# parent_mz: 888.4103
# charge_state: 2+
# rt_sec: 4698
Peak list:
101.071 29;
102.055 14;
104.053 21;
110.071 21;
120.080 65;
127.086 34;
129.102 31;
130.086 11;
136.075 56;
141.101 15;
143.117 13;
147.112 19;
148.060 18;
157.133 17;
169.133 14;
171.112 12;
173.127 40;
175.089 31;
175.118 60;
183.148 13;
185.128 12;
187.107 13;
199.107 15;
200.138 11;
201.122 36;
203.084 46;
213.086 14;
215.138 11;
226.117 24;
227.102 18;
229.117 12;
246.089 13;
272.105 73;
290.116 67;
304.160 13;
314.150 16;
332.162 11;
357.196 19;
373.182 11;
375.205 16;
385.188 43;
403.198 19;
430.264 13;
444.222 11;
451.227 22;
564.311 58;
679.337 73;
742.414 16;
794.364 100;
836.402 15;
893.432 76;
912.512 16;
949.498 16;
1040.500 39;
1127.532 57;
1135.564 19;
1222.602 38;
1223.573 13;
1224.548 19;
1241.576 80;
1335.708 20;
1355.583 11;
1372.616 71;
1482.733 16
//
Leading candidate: AMSIMNSFVN[Deamidated]DLFER at M+1
Probability: 90%
Molecular formula: C77H119N19O25S2; Calculated monoisotopic mass: 1773.8066 Da; Order not shown by the fragments: A1-M2
Interpreted peaks: y6 (794.364) | y10 (1241.576) | y7 (893.432) | b3-H2O (272.105) | y5 (679.337) | y11 (1372.616) | b3 (290.116) | imm(F) (120.080) | y1 (175.118) | y4 (564.311) | y9 (1127.532) | b2 (203.084) | b4-H2O (385.188) | internal SI-CO (173.127) | y8 (1040.500) | internal SI (201.122) | a2 (175.089) | y3 (451.227) | imm(M) (104.053) | y10-NH3 (1224.548) | b4 (403.198) | internal MSI-H2O (314.150) | a4 (375.205) | imm(E) (102.055) | internal MN (246.089) | y10-H2O (1223.573) | y2 (304.160) | internal DL (229.117) | internal MSI (332.162) | y11-NH3 (1355.583)

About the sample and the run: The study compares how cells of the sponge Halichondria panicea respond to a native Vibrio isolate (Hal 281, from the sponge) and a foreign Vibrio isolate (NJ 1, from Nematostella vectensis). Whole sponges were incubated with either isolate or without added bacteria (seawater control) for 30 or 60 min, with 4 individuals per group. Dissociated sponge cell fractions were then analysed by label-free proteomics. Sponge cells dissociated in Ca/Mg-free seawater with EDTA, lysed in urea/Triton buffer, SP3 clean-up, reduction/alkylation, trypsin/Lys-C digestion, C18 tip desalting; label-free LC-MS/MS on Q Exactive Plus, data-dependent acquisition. Conditions of this sample: organism: Halichondria panicea; material: dissociated sponge cells. The digesting enzyme was trypsin. Instrument: Q Exactive Plus, HCD.